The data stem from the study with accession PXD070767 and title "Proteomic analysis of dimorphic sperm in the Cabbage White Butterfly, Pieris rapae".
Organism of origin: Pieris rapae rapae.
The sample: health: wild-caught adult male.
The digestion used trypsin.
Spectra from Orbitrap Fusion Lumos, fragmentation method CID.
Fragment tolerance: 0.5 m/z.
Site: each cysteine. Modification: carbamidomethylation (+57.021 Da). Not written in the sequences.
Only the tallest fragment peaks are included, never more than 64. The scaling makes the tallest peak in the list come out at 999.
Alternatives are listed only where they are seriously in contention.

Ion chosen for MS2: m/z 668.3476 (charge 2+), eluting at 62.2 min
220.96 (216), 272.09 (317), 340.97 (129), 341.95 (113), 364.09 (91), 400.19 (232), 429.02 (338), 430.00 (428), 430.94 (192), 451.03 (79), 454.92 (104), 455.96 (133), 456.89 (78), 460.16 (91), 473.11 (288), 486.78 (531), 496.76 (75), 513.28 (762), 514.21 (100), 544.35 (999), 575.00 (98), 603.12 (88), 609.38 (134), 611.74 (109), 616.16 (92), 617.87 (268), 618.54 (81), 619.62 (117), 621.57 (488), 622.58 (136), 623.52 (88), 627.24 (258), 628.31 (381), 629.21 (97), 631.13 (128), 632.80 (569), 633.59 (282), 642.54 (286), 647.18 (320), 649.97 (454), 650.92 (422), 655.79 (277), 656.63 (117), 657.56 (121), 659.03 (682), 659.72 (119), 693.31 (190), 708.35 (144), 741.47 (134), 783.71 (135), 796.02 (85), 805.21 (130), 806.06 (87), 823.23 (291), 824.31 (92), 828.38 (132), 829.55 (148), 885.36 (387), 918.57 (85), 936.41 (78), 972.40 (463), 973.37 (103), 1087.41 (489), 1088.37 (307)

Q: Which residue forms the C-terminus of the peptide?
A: Arginine, i.e. R.

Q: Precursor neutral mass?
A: Computed: 1334.681 Da. Method: (m/z − 1.00728) × 2.

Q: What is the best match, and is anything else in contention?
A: TFDSGSLDLKPR (0.99)

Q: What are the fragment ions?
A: 220.96: a2; 272.09: y2; 364.09: b3; 400.19: y3; 451.03: b4; 486.78: y9 2+; 513.28: y4; 514.21: y4 13C; 544.35: y10 2+; 617.87: y11 2+; 628.31: y5; 629.21: y5 13C; 659.03: precursor-H2O 2+; 708.35: b7; 741.47: y6; 805.21: b8-H2O; 806.06: b8-H2O 13C; 823.23: b8; 824.31: b8 13C; 828.38: y7; 885.36: y8; 936.41: b9; 972.40: y9; 973.37: y9 13C; 1087.41: y10; 1088.37: y10 13C

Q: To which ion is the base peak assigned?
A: m/z 544.35 = y10 2+; the last 10 residues (DSGSLDLKPR), charge 2+.

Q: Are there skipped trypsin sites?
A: None were missed.

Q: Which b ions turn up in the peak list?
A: b3, b4, b7, b8 and b9.

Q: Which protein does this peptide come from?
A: Cytosol aminopeptidase (PIBRA_LOCUS14077, A0A9P0TZM6, Pieris brassicae), residues 1261 to 1272; the same sequence is also encoded elsewhere (other genes: 1).